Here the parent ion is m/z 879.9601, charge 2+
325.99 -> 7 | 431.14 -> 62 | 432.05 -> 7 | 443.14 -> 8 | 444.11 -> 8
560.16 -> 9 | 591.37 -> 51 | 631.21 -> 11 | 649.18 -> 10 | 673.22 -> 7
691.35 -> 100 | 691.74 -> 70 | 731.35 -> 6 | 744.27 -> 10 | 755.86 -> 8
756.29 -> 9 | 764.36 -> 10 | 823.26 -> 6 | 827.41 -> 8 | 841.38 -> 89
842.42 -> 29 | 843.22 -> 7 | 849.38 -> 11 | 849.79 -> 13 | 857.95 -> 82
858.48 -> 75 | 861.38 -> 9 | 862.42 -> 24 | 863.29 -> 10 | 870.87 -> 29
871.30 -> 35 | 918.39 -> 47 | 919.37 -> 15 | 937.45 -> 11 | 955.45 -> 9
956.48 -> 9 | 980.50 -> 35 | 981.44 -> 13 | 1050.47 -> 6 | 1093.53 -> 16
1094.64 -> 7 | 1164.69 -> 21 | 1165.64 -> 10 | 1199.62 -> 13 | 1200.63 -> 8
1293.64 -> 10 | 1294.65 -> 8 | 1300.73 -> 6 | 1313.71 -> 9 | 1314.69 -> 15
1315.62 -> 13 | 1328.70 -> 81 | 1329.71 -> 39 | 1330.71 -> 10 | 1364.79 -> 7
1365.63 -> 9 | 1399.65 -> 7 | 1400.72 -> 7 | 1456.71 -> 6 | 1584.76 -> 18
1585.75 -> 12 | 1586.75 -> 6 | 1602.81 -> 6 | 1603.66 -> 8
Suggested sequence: TFEAEAIRPAIEAGQR [secure, 99%]
Modified residues: none
Molecular formula: C76H123N23O25
Precursor error: -0.2 ppm
Explained intensity: 62%
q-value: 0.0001
Order not fixed by the main ion series: T1-F2, A4-E5, I7-R8, P9-A10
Interpreted peaks:
| m/z | ion |
|---|---|
| 431.14 | y4+ |
| 432.05 | y4+ isotope |
| 560.16 | b5-H2O+ or y5+ |
| 591.37 | y11++ |
| 631.21 | b6-H2O+ |
| 649.18 | b6+ |
| 673.22 | y6+ |
| 691.35 | y13++ |
| 744.27 | b7-H2O+ or y7+ |
| 755.86 | y14++ |
| 823.26 | y8-H2O+ |
| 841.38 | y8+ |
| 842.42 | y8+ isotope |
| 871.30 | precursor-H2O++ |
| 918.39 | b8+ |
| 919.37 | b8+ isotope |
| 980.50 | y9-NH3+ |
| 981.44 | y9-NH3+ isotope |
| 1093.53 | y10-NH3+ |
| 1094.64 | y10-NH3+ isotope |
| 1164.69 | y11-NH3+ |
| 1165.64 | y11-NH3+ isotope |
| 1199.62 | b11+ |
| 1200.63 | b11+ isotope |
| 1293.64 | y12-NH3+ |
| 1294.65 | y12-NH3+ isotope |
| 1300.73 | a12+ |
| 1328.70 | b12+ |
| 1329.71 | b12+ isotope |
| 1364.79 | y13-NH3+ |
| 1399.65 | b13+ |
| 1400.72 | b13+ isotope |
| 1456.71 | b14+ |
| 1584.76 | b15+ |
| 1585.75 | b15+ isotope |

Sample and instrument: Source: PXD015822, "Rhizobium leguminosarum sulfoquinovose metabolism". The sample derives from Rhizobium cf. leguminosarum. The study examines how Rhizobium leguminosarum metabolises sulfoquinovose by comparing whole-cell proteomes of cultures grown with and without sulfoquinovose. Five biological replicates per growth condition were analysed by label-free quantification. Sample details: material: whole cell lysate; treatment: sulfoquinovose. Protease: trypsin. Fragmentation by CID; spectra measured on LTQ Orbitrap Elite. The fragment scans are low resolution (about ±0.5 m/z).